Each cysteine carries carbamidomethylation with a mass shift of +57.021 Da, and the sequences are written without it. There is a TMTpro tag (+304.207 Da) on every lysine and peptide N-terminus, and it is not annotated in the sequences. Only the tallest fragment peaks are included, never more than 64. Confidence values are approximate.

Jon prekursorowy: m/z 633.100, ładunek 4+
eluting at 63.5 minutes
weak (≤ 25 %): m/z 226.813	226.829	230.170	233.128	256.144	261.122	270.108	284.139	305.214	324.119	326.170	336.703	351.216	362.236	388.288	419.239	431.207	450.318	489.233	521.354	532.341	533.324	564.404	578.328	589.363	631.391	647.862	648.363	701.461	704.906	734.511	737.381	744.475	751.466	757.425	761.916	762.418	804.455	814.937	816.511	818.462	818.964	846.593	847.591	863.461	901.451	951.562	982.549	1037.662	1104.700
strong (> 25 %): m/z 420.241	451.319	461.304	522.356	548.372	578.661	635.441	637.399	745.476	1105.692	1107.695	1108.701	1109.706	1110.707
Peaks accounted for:
451.319 y1 +K
637.399 y2 +W
951.562 y5 +SNI
757.425 y11²⁺
814.937 y12²⁺ +D
863.461 y13²⁺ +P
362.236 b1 +G
461.304 b2 +V
532.341 b3 +A
589.363 b4 +G
804.455 b7 +TGG
270.108 internal GPD
305.214 tag ion
Putative peptide: GVAGTGGPDGITGPHSNIWK
Match probability: 99%
PTMs: only the fixed ones | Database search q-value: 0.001 | Protein match: Uncharacterized protein (Bd0523, Q6MQE7) | Location: 495-514 | Observed mass: 2528.371 Da | Residues the ladder does not order: T5-G7, G10-H15, S16-I18

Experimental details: The sample under study is from Bdellovibrio bacteriovorus HD100. The sample: strain: HD100 and K-12 MG1655; material: cell pellet; genotype: wild type; medium: Ca/HEPES buffer. Protease used: trypsin. Measurements were performed with Orbitrap Fusion Lumos as the instrument.